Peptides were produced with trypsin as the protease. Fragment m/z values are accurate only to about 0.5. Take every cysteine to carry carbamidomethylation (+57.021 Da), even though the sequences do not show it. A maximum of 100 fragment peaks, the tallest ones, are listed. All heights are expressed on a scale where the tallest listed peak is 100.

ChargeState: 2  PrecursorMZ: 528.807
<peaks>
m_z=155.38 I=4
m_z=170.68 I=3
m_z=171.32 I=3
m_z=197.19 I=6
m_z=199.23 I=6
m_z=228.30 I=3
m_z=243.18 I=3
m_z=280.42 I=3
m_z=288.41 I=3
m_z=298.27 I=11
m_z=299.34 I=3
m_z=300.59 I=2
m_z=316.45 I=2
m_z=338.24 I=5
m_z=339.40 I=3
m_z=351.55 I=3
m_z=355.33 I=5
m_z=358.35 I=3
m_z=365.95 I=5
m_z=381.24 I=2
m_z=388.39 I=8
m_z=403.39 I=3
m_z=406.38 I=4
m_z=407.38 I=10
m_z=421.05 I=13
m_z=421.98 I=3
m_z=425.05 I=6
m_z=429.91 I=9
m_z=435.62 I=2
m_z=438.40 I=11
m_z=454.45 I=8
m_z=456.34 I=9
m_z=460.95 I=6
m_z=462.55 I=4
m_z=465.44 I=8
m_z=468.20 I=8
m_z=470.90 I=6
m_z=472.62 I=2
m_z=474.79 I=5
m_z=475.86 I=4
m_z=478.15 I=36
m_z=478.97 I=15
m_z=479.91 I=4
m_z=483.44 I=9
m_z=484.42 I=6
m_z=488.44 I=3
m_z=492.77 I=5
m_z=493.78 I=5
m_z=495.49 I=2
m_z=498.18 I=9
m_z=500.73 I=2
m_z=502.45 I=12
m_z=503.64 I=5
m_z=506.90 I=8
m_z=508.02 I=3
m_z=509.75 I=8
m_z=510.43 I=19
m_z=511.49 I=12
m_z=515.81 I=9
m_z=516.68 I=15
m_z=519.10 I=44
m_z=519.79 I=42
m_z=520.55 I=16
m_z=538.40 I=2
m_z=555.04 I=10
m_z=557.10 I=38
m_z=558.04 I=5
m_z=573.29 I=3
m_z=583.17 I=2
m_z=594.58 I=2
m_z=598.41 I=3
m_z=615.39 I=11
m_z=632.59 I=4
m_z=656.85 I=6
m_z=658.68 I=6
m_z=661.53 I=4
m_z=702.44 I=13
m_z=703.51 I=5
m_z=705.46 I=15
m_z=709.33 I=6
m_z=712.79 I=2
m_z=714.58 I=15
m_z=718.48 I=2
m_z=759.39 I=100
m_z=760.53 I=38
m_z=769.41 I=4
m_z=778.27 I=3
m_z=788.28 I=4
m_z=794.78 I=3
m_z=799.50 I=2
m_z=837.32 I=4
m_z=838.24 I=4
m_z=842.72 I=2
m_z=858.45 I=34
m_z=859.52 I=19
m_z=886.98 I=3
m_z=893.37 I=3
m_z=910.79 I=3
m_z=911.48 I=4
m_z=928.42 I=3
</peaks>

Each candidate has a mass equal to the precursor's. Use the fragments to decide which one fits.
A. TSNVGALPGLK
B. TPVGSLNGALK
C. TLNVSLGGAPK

B (TPVGSLNGALK). b and y ions with a match: 4 for A, 14 for B and 4 for C.

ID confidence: firm, 99%
Fragment ions: 759.39 [y8]; 519.79 [prec-H2O²⁺]; 760.53 [y8+i]; 478.15 [y10²⁺]; 858.45 [y9]; 859.52 [y9+i]; 702.44 [y7]; 502.45 [y5]; 298.27 [b3]; 615.39 [y6]; 429.91 [y9²⁺]; 388.39 [y4]; 709.33 [b8-NH3]; 199.23 [b2]; 503.64 [y5+i]; 355.33 [b4]; 703.51 [y7+i]